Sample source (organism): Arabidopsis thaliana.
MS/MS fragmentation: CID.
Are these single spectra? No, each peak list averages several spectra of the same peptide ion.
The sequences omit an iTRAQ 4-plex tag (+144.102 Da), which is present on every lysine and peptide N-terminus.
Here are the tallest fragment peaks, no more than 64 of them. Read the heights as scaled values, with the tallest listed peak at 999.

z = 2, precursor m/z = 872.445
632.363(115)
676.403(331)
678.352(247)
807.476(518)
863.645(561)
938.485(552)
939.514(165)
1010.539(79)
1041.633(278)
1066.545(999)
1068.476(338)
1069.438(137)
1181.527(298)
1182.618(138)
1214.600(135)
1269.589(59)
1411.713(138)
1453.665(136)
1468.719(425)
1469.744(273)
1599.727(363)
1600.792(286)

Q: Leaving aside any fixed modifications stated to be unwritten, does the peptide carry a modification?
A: No modification to report.

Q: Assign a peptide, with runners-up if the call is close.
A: MGPTFGAMMISGQK (confidence 0.99)

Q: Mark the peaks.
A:
676.40	y5
938.49	y7
1066.55	y9
1411.71	y12
1468.72	y13
678.35	b5
1068.48	b9
1181.53	b10
1453.67	b13
1469.74	y13 M+1

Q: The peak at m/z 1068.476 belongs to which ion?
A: You are looking at b9 at m/z 1068.476, which corresponds to the first 9 residues (MGPTFGAMM), charge 1+.

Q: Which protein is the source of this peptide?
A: Thiamine thiazole synthase, chloroplastic (THI1, Q38814), residues 296 to 309.